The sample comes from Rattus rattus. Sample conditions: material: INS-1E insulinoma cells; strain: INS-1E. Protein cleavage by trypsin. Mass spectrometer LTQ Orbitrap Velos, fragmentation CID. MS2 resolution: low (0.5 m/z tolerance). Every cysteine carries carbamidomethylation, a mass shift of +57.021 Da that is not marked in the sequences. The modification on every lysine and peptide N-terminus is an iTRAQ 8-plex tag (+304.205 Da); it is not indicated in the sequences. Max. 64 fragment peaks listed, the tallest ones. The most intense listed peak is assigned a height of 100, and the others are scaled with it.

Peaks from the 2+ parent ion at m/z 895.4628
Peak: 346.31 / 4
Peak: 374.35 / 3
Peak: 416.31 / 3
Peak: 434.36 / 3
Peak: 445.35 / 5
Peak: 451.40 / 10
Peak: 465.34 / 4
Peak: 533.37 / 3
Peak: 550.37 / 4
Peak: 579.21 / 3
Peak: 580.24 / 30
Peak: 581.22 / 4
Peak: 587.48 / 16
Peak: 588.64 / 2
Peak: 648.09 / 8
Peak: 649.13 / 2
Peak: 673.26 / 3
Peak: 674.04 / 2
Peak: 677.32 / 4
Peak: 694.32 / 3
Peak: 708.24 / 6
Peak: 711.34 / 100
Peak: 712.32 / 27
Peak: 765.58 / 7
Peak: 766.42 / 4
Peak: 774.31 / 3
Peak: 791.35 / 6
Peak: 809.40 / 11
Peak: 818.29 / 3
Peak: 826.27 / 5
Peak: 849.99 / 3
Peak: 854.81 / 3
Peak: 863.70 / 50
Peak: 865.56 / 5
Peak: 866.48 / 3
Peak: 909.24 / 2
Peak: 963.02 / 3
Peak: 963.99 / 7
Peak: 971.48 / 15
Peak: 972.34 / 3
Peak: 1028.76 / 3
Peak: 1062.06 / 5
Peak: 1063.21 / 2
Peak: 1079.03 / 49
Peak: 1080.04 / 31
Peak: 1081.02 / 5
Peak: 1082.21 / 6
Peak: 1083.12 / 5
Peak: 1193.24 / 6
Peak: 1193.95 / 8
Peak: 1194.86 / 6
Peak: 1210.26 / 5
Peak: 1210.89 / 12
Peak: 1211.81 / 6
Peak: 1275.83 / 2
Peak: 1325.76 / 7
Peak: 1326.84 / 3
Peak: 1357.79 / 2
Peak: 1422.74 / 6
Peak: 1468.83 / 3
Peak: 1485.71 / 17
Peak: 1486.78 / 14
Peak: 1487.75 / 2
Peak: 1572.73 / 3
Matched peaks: 416.31 is y4, 711.34 is y7, 826.27 is y8, 1210.89 is y12, 1325.76 is y13, 465.34 is b1, 580.24 is b2, 708.24 is b3, 694.32 is y7-NH3, 809.40 is y8-NH3, 581.22 is b2 isotope, 712.32 is y7 isotope, 1211.81 is y12 isotope, 1326.84 is y13 isotope
Rank 1: CDQGQADPVVAVAR (confidence 99%)
Modified residues: only the fixed ones; Calculated mass: 1788.9095 Da; Error: +0.8 ppm; Matched intensity: 38%; Precursor neutral mass: 1788.911 Da; Residues the ladder does not order: G4-A6, P8-V10, A11-R14